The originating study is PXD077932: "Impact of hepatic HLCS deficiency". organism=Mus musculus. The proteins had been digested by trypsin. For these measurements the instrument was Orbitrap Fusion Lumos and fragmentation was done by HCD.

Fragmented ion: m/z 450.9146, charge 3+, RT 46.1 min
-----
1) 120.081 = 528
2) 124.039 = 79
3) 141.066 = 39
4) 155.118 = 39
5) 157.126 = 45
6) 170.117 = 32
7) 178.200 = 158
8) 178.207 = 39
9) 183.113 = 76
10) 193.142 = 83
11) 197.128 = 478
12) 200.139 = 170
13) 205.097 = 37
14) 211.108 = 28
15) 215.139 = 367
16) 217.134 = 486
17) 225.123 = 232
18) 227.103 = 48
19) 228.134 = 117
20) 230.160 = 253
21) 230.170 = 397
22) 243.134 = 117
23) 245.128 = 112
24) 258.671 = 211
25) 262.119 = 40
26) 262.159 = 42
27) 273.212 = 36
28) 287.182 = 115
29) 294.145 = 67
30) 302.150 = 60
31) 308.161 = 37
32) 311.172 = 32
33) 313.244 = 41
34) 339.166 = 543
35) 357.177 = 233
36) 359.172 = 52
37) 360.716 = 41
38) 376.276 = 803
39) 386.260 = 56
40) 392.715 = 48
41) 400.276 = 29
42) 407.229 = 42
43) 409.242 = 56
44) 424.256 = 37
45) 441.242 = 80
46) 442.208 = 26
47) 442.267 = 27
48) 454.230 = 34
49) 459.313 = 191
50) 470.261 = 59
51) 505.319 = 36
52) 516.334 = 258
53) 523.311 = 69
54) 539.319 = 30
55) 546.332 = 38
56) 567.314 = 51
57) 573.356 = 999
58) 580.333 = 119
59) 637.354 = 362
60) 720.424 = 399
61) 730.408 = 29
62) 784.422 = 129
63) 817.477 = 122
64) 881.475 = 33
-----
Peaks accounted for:
| m/z | ion |
|---|---|
| 573.356 | y4-CH4SO |
| 376.276 | y1 |
| 339.166 | b3-H2O |
| 120.081 | immonium F |
| 720.424 | y5-CH4SO |
| 230.170 | tag ion |
| 215.139 | a2 |
| 637.354 | y4 |
| 516.334 | y3-CH4SO |
| 230.160 | y2-CH4SO^2 |
| 357.177 | b3 |
| 225.123 | b2-H2O |
| 459.313 | y2-CH4SO |
| 784.422 | y5 |
| 817.477 | y6-CH4SO |
| 580.333 | y3 |
| 243.134 | b2 |
| 441.242 | y6^2 |
| 523.311 | y2 |
| 302.150 | internal-PFG |
| 470.261 | b4 |
| 409.242 | y6-CH4SO^2 |
| 359.172 | internal-PFGG |
| 567.314 | b5 |
| 392.715 | y5^2 |
| 262.159 | y2^2 |
| 360.716 | y5-CH4SO^2 |
| 262.119 | internal-FGG |
| 881.475 | y6 |
| 539.319 | a5 |
| 442.267 | a4 |
Top candidate: ELNLPFGGM[+15.9949]K[+229.1629]
Match probability: 99%
Chemical formula: C58[13C]4H100N13[15N]O17S; Error: +0.3 ppm; Backbone bonds with an ion: 8 of 9; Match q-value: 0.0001; Neutral mass: 1349.722 Da; Residues the ladder does not order: E1-L2